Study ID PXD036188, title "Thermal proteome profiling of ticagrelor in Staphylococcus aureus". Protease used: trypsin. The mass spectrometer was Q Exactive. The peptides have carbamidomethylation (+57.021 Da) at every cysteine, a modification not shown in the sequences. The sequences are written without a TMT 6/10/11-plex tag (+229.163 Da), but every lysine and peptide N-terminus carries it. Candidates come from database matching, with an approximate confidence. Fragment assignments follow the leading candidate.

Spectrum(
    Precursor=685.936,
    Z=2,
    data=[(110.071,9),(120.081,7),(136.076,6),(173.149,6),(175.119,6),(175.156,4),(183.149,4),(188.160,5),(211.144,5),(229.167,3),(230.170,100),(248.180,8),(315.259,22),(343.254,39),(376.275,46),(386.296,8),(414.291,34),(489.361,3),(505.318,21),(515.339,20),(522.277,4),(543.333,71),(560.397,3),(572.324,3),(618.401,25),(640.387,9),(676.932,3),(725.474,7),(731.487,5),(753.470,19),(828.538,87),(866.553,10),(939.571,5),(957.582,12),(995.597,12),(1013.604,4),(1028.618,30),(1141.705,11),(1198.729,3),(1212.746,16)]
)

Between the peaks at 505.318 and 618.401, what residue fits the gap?
The gap amounts to 113.083; the matching residue is leucine or isoleucine (L/I) at residue mass 113.084.

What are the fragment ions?
m/z 183.149: int. PI-CO
m/z 211.144: int. PI
m/z 230.170: tag ion
m/z 315.259: a1
m/z 343.254: b1
m/z 376.275: y1
m/z 386.296: a2
m/z 414.291: b2
m/z 505.318: y2
m/z 515.339: a3
m/z 543.333: b3
m/z 618.401: y3
m/z 640.387: b4
m/z 676.932: precursor-H2O²⁺
m/z 725.474: a5
m/z 731.487: y4
m/z 753.470: b5
m/z 828.538: y5
m/z 866.553: b6
m/z 939.571: y6-H2O
m/z 957.582: y6
m/z 995.597: b7
m/z 1028.618: y7

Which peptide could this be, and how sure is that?
LAEPILEK
Assignment confidence: 0.99

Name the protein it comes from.
Uncharacterized HTH-type transcriptional regulator SAV2265 (SAV2265, P62086), residues 20 to 27.

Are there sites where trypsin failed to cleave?
None present.

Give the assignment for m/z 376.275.
The peak at m/z 376.275 is the ion y1, which here means the last residue (K), charge 1+.